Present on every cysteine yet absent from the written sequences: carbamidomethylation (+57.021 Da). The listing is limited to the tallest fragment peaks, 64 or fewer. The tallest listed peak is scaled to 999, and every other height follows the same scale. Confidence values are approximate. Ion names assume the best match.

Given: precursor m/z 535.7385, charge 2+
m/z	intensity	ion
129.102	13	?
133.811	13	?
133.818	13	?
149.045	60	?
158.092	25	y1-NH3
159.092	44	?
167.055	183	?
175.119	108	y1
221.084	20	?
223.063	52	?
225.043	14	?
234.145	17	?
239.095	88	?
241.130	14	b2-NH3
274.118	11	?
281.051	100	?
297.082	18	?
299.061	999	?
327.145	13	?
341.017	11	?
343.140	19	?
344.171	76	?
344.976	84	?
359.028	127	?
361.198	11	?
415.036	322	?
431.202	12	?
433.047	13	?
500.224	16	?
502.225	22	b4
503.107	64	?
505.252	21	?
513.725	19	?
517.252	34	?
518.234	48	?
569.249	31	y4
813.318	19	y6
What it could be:
* TREDYCAR	fairly high
Modified residues: only the fixed ones
Formula: C42H67N15O16S
Share of listed intensity explained: 8%
Bonds covered: 3 of 7
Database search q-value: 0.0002
Source protein: Uncharacterized conserved protein (A0A0F7SF54)
Protein's organism: Phaffia rhodozyma

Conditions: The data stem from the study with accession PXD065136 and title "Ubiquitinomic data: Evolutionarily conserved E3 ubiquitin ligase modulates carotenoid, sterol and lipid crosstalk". The sample analysed here came from Phaffia rhodozyma. Sample conditions: strain: CBS 6938; material: cells; time: 12 h culture; extract: K-ε-GG ubiquitin remnant peptide enrichment. The peptides result from digestion with trypsin. How were the spectra acquired? On Q Exactive HF-X, using HCD.